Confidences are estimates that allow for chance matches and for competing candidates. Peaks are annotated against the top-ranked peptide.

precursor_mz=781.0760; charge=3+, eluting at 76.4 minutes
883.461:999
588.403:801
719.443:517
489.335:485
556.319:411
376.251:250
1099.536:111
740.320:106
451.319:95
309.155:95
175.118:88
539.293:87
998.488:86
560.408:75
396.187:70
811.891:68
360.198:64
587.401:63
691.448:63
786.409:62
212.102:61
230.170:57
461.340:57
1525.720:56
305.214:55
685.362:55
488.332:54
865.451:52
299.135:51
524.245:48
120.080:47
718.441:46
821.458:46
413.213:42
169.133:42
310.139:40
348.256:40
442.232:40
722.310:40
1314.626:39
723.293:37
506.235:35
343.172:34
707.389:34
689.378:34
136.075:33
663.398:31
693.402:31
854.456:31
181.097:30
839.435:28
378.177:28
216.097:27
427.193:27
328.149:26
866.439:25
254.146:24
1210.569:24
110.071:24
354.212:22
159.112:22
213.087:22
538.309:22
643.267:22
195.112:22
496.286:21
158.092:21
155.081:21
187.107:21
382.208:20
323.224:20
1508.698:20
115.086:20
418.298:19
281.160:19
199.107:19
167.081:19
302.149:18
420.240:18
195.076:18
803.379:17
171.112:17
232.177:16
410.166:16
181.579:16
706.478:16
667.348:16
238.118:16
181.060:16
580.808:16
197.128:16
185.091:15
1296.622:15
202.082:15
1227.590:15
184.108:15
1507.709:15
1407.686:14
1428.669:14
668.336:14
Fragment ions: 175.118 [y1 +R], 360.198 [y4 +GGA], 556.319 [y6 +PV], 685.362 [y7 +E], 786.409 [y8 +T], 883.461 [y9 +P], 442.232 [y9++], 998.488 [y10 +D], 1099.536 [y11 +T], 1227.590 [y12 +Q], 1314.626 [y13 +S], 1428.669 [y14 +N], 1525.720 [y15 +P], 811.891 [y16++ +P], 376.251 [b1 +[TMTpro]-A], 489.335 [b2 +L], 588.403 [b3 +V], 719.443 [b4 +M], 158.092 [y1-NH3], 343.172 [y4-NH3], 539.293 [y6-NH3], 667.348 [y7-H2O], 668.336 [y7-NH3], 865.451 [y9-H2O], 866.439 [y9-NH3], 1210.569 [y12-NH3], 1296.622 [y13-H2O], 1507.709 [y15-H2O], 1508.698 [y15-NH3], 803.379 [y16-NH3++], 348.256 [a1], 461.340 [a2], 560.408 [a3], 691.448 [a4], 169.133 [internal-PV-CO], 171.112 [internal-PT-CO], 181.097 [internal-PT-H2O], 184.108 [internal-PN-CO], 185.091 [internal-DP-CO], 195.112 [internal-PP], 197.128 [internal-PV], 199.107 [internal-PT], 202.082 [internal-NS], 212.102 [internal-PN], 213.087 [internal-DP], 216.097 [internal-SQ], 299.135 [internal-PNS], 309.155 [internal-PPN], 310.139 [internal-PTE-H2O], 328.149 [internal-PTE], 382.208 [internal-PVGGA], 396.187 [internal-PPNS], 427.193 [internal-PNSQ], 524.245 [internal-PPNSQ], 643.267 [internal-PNSQTD], 305.214 [tag ion]
Call: [TMTpro]-ALVMPPNSQTDPTEPVGGAR - near certain, 99%
Calculated monoisotopic mass: 2340.2068 Da | Backbone bonds with an ion: 16 of 19 | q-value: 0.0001 | From protein: Retrotransposon-derived protein PEG10 (Peg10, Q7TN75) | Position in protein: 310-329 | Precursor neutral mass: 2340.206 Da

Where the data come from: Sample source (organism): Mus musculus. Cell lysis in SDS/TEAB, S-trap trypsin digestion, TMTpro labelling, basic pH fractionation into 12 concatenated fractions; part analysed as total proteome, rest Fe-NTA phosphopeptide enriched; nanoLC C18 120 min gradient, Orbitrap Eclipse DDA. Recorded for this sample: material: chondrocytes; extract: total protein (unenriched); fraction: 04. Cleaved with trypsin.